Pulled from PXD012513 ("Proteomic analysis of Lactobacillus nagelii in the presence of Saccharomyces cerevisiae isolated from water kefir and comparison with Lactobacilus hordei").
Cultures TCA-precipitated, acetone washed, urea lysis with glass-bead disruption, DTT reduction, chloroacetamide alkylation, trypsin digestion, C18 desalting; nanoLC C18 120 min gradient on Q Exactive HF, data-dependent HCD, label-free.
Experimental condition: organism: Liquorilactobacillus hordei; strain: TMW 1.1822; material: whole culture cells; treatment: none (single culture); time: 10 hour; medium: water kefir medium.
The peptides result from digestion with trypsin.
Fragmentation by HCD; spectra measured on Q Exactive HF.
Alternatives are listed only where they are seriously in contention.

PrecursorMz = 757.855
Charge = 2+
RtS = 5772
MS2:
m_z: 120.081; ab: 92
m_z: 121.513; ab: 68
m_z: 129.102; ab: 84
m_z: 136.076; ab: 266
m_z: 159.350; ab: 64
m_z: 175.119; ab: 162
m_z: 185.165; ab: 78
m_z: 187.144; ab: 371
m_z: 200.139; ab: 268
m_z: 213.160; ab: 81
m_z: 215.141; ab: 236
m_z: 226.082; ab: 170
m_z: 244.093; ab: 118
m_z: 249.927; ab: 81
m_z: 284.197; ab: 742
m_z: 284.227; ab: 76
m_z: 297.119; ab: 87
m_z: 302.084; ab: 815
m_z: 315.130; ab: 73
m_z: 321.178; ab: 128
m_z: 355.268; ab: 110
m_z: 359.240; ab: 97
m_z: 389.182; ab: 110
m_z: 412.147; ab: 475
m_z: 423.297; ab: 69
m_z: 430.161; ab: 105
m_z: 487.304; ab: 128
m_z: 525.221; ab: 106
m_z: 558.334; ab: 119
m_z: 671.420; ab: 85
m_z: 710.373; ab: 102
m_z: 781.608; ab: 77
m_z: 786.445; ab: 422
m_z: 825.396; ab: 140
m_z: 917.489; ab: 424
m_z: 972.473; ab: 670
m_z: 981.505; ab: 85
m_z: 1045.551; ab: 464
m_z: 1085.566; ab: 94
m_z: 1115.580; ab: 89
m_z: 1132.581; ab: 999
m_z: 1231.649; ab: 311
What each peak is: y3 = 321.18 | y6 = 710.37 | y7 = 825.40 | y8 = 972.47 | y9 = 1085.57 | b2 = 244.09 | b3 = 315.13 | b4 = 430.16 | y1-H2O = 129.10 | b2-H2O = 226.08 | b3-H2O = 297.12 | b4-H2O = 412.15 | b5-H2O = 525.22 | Imm-F = 120.08
Top hit: ENADIFDFELSSK
P(correct): 0.99
PTMs: none
Formula: C67H99N15O25
Theoretical neutral mass: 1513.6937 Da
Matched intensity: 26%
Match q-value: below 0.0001
Neutral mass: 1513.695 Da
Order taken from the database: E1-N2, F8-L10, S11-K13
Probably co-isolated: LGIVSQMDLAQAIR/2 at m/z 757.92, with y1 = 175.12 | b3 = 284.20 | y3 = 359.24 | y4 = 487.30 | y5 = 558.33 | y6 = 671.42 | y7 = 786.45 | y8 = 917.49 | y9 = 1045.55 | y10 = 1132.58 | y11 = 1231.65